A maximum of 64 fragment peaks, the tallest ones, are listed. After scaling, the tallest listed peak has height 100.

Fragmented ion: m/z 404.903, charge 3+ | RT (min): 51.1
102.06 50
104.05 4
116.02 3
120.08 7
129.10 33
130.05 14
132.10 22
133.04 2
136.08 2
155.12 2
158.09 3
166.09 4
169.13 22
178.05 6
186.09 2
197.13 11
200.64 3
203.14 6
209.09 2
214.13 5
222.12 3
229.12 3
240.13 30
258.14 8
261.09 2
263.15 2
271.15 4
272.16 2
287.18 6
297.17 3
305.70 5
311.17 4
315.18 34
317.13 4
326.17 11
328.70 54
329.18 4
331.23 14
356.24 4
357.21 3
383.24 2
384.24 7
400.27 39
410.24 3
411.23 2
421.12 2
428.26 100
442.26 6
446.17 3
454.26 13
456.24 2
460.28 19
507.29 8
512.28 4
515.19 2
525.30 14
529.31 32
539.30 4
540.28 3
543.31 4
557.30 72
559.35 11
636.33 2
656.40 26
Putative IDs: {"RGTLEPVEKAL": "99%"}
Mods: none | Calculated monoisotopic mass: 1211.6874 Da | Matched intensity: 80% | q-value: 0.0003 | Precursor neutral mass: 1211.687 Da
Fragment annotation: Imm-E 102.06 | y1 132.10 | b3(2+) 158.09 | int(PV-CO) 169.13 | int(PV) 197.13 | y2 203.14 | b2 214.13 | int(VE) 229.12 | int(EK-H2O) 240.13 | int(EK) 258.14 | int(GTL) 272.16 | a3 287.18 | b3-H2O 297.17 | b3 315.18 | int(EPV) 326.17 | y6(2+) 328.70 | y3 331.23 | int(VEK) 357.21 | a4 400.27 | b4-NH3 411.23 | b4 428.26 | y4-H2O 442.26 | int(PVEK) 454.26 | y4 460.28 | int(PVEKA) 525.30 | a5 529.31 | b5-H2O 539.30 | b5-NH3 540.28 | b5 557.30 | y5 559.35 | y6 656.40

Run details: Organism(s): Homo sapiens. Sample details: material: prefrontal cortex, sarkosyl-insoluble filament extract; clinical group: FTLD-TDP type C; extract: sarkosyl-insoluble, chymotrypsin digest; fraction: 1. Peptides were generated by digestion with chymotrypsin. Instrument and fragmentation method: Q Exactive Plus, HCD.